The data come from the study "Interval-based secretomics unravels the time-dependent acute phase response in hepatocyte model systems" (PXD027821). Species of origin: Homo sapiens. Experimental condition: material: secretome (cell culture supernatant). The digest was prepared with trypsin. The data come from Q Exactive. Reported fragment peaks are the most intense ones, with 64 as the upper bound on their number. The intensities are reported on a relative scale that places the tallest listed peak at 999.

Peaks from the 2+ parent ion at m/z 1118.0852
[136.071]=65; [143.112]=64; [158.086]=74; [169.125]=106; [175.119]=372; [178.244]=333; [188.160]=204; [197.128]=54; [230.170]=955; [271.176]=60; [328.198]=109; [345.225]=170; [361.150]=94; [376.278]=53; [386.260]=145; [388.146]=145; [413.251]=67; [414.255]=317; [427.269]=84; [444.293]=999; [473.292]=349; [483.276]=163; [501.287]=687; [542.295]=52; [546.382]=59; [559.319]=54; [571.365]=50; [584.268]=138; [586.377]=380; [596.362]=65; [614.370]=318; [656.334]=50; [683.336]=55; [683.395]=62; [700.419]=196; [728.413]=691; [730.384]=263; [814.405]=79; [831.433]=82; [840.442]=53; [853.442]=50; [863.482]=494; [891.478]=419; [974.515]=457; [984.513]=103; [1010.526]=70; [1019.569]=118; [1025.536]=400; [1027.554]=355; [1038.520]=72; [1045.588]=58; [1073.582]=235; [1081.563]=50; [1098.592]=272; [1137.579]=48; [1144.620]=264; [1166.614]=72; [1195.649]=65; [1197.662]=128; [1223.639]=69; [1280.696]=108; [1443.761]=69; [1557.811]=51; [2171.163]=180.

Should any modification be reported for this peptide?
Yes. Modification(s): a TMT 6/10/11-plex tag on the N-terminus and oxidation on M7.

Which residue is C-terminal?
R, that is, arginine.

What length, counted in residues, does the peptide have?
19 amino acid residues.

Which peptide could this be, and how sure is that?
(tmt)-PSSINYM(ox)VAPVTGNDVGIR - very strong

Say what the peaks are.
y(4) 444.293, whole tag 230.170, b(5) 728.413, b(3) 501.287, a(6) 863.482, b(7)-CH4SO 974.515, b(6) 891.478, a(4) 586.377, y(1) 175.119, y(10) 1027.554, a(3) 473.292, b(4) 614.370, b(2) 414.255, y(11) 1098.592, b(9)-CH4SO 1144.620, y(7) 730.384, b(8)-CH4SO 1073.582, a(5) 700.419, y(3) 345.225, b(3)-H2O 483.276, internal-TGND 388.146, a(2) 386.260, internal-PVTGND 584.268, y(12) 1197.662, y(3)-NH3 328.198, y(13)-CH4SO 1280.696, y(4)-NH3 427.269, y(8) 831.433, y(8)-NH3 814.405, b(7) 1038.520, y(10)-NH3 1010.526, y(14)-CH4SO 1443.761, b(4)-H2O 596.362, y(2)-NH3 271.176, y(5) 559.319, internal-PV 197.128, y(5)-NH3 542.295, y(15)-CH4SO 1557.811, y(6)-NH3 656.334, y(11)-NH3 1081.563, b(8) 1137.579